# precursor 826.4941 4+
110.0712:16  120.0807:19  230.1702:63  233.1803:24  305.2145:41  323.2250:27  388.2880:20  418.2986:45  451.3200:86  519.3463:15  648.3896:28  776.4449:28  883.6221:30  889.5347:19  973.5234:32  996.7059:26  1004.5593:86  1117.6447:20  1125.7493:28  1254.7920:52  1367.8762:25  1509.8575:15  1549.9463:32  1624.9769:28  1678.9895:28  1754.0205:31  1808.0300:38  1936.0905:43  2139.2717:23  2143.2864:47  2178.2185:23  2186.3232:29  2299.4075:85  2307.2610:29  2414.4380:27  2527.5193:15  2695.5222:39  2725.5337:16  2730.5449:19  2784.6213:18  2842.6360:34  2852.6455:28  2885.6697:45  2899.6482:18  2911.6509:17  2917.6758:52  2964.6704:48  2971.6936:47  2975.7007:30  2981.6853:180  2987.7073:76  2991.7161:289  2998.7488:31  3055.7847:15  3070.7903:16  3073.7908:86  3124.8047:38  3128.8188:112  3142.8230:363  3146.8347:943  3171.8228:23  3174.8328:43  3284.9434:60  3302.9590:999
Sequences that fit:
1. (tmtpro)-LTEQLDLK(tmtpro)EEQIEELK(tmtpro)K(tmtpro)	almost certain
Molecular formula: C123[13C]28H256N26[15N]8O45
Share of listed intensity explained: 41%
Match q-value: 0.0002
Neutral mass: 3301.947 Da
Stretches of unproven order: none
What each peak is: whole tag at 305.2145, b1 at 418.2986, y1 at 451.3200, b2 at 519.3463, b3 at 648.3896, b4 at 776.4449, y2 at 883.6221, b5 at 889.5347, y3 at 996.7059, b6 at 1004.5593, b7 at 1117.6447, y4 at 1125.7493, y5 at 1254.7920, y6 at 1367.8762, b8 at 1549.9463, y8 at 1624.9769, b9 at 1678.9895, y9 at 1754.0205, b10 at 1808.0300, b11 at 1936.0905, b13 at 2178.2185, y10 at 2186.3232, y11 at 2299.4075, b14 at 2307.2610, y12 at 2414.4380, y13 at 2527.5193, y15 at 2784.6213, b16 at 2852.6455, y16 at 2885.6697, p at 3302.9590

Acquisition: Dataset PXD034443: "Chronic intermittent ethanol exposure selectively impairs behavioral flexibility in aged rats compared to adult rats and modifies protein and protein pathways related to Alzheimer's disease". Sample organism: Rattus norvegicus. Experimental condition: material: hippocampus; time: young adult (8 weeks old at start); tmt mix: ethanol gavage and water gavage rats; fraction: 1. Proteolytic enzyme: trypsin. Instrument: Q Exactive HF.